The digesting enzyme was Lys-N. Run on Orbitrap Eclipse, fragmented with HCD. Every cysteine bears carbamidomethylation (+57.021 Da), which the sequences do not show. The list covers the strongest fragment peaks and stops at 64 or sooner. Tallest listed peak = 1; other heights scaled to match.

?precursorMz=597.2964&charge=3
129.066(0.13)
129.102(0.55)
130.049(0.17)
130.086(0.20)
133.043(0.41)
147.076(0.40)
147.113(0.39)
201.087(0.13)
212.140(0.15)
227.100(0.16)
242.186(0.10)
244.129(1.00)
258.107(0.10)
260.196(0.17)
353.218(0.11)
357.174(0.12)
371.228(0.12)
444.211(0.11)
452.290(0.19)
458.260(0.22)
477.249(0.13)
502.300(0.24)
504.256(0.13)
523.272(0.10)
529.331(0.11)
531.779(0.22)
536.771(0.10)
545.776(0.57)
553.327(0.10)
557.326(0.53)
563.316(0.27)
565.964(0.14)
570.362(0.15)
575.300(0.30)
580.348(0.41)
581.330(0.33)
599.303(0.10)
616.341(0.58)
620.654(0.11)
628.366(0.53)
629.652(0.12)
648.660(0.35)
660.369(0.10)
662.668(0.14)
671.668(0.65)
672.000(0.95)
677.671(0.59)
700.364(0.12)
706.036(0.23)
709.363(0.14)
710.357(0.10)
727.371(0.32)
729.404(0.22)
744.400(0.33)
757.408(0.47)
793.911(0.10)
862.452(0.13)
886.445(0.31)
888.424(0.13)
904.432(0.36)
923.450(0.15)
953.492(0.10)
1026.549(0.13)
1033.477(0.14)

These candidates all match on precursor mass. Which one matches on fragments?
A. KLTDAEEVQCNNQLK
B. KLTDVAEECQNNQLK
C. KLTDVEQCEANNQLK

Candidate B: KLTDVAEECQNNQLK. The counts of b and y ions that match are 8 for A, 13 for B and 7 for C.

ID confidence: 99%
Interpreted peaks:
y1-H2O 129.102
y1-NH3 130.086
imm. C(cam) 133.043
y1 147.113
b2 242.186
y2 260.196
y3-NH3 371.228
y7-NH3²⁺ 444.211
b4 458.260
y4 502.300
a5 529.331
b5 557.326
y5 616.341
b6 628.366
y6-NH3 727.371
y6 744.400
b7 757.408
b8 886.445
y7 904.432
y8 1033.477